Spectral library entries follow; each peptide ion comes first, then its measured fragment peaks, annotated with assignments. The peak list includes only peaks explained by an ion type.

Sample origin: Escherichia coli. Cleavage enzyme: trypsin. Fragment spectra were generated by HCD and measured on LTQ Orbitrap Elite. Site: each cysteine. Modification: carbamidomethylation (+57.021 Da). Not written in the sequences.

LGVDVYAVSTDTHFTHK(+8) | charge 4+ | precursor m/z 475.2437
110.071|7% imm. H
120.081|5% imm. F
136.076|100% imm. Y
137.116|9% y1-H2O+
143.118|29% a2+
155.127|16% y1+
159.112|6% internal-VS-CO
161.092|7% internal-ST-CO
171.077|7% internal-ST-H2O
171.113|15% b2+
187.108|12% internal-VS
189.087|6% internal-ST
215.104|6% internal-VD
235.108|7% internal-YA
263.140|4% internal-VY
270.183|5% b3+
272.124|15% internal-GVD
292.187|8% y2+
339.186|4% y5++
367.201|6% b4-H2O+
371.194|14% internal-GVDV
378.169|5% internal-DVY
380.704|5% y6-H2O++
385.209|39% b4+
389.707|9% y6++
393.234|9% y3+
447.226|5% y7++
456.283|22% a5+
484.276|21% b5+
488.743|7% y8-H2O++
497.747|19% y8++
532.259|15% y9-H2O++
540.308|8% y4+
541.260|66% y9++
581.796|7% y10-H2O++
590.797|20% y10++
626.315|13% y11++
647.349|7% b6+
677.369|9% y5+
718.386|5% b7+
778.408|10% y6+
893.445|11% y7+
1081.513|24% y9+
Confidence: secure, 99%

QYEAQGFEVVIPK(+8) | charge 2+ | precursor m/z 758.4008
101.070|6% a1+
102.054|10% imm. E
120.080|3% imm. F
136.075|6% imm. Y
137.116|8% y1-H2O+
155.127|10% y1+
183.076|2% internal-EA-H2O
200.102|3% internal-AQ
201.086|3% internal-EA
234.169|8% y2-H2O+
252.179|100% y2+
264.133|35% a2+
274.119|5% b2-H2O+
275.102|17% b2-NH3+
292.128|13% b2+
334.139|4% internal-GFE
365.263|18% y3+
403.159|7% b3-H2O+
404.143|23% b3-NH3+
421.170|11% b3+
433.207|10% internal-GFEV
462.196|3% internal-QGFE
464.332|5% y4+
474.196|5% b4-H2O+
492.208|4% b4+
563.399|4% y5+
602.255|3% b5-H2O+
603.238|3% b5-NH3+
692.443|4% y6+
749.393|10% p-H2O++
807.334|3% b7-NH3+
839.510|4% y7+
896.531|21% y8+
935.385|7% b8-H2O+
936.375|5% b8-NH3+
953.395|4% b8+
1007.569|5% y9-NH3+
1024.595|8% y9+
1034.453|10% b9-H2O+
1052.459|3% b9+
1095.625|10% y10+
1133.522|12% b10-H2O+
1224.668|10% y11+
1246.606|8% b11-H2O+
Confidence: secure, 99%

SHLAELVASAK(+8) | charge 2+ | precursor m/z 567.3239
110.071|6% imm. H
137.116|10% y1-H2O+
155.127|14% y1+
197.103|16% a2+
225.098|100% b2+
226.165|7% y2+
313.197|12% y3+
314.172|5% internal-LAE
338.183|25% b3+
384.233|12% y4+
409.221|6% b4+
413.242|2% internal-AELV
483.305|5% y5+
523.808|15% y10++
538.264|10% b5+
558.328|5% p-H2O++
596.391|7% y6+
725.432|9% y7+
796.464|35% y8+
891.544|2% y9-H2O+
909.552|35% y9+
Confidence: secure, 99%

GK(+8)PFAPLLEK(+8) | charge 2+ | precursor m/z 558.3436
137.117|100% y1-H2O+
155.127|11% y1+
177.112|7% b2-NH3+
194.138|34% b2+
211.144|5% internal-PL
217.134|22% internal-PF-CO
245.129|17% internal-PF
266.160|5% y2-H2O+
274.164|3% b3-NH3+
282.182|2% internal-APL
284.169|7% y2+
316.166|17% internal-PFA
324.230|5% internal-PLL
395.264|2% internal-APLL
397.253|6% y3+
413.218|2% internal-PFAP
429.249|2% internal-FAPL
453.272|7% internal-PLLE
461.779|85% y8++
510.338|2% y4+
526.303|8% internal-PFAPL
529.828|2% y9++
589.378|2% y5-H2O+
607.392|43% y5+
639.388|8% internal-PFAPLL
678.429|38% y6+
719.430|3% b7+
825.495|37% y7+
922.549|73% y8+
Confidence: secure, 99%

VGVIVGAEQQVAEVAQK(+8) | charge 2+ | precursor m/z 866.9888
155.128|4% y1+
157.098|10% b2+
185.165|14% internal-VI-CO
213.160|15% internal-VI
256.166|93% b3+
266.160|6% y2-NH3+
270.180|22% internal-GVI
299.174|4% internal-QVA
341.217|5% internal-IVGA
341.254|40% a4+
354.222|27% y3+
369.249|61% b4+
453.293|18% y4+
468.320|8% b5+
582.335|17% y5+
653.372|30% y6+
682.876|6% y13++
1008.554|21% y9+
1137.600|27% y10+
1208.638|17% y11+
1265.658|100% y12+
1364.726|60% y13+
Confidence: secure, 99%

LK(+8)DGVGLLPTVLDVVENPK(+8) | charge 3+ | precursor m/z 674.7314
137.116|28% y1-H2O+
155.127|17% y1+
252.180|28% y2+
280.168|19% internal-PTV-H2O
298.177|9% internal-PTV
366.223|28% y3+
495.271|22% y4+
526.288|14% internal-PTVLD
594.336|55% y5+
609.848|29% y11++
691.422|47% b7+
804.508|69% b8+
808.427|100% y7+
921.516|71% y8+
Confidence: secure, 99%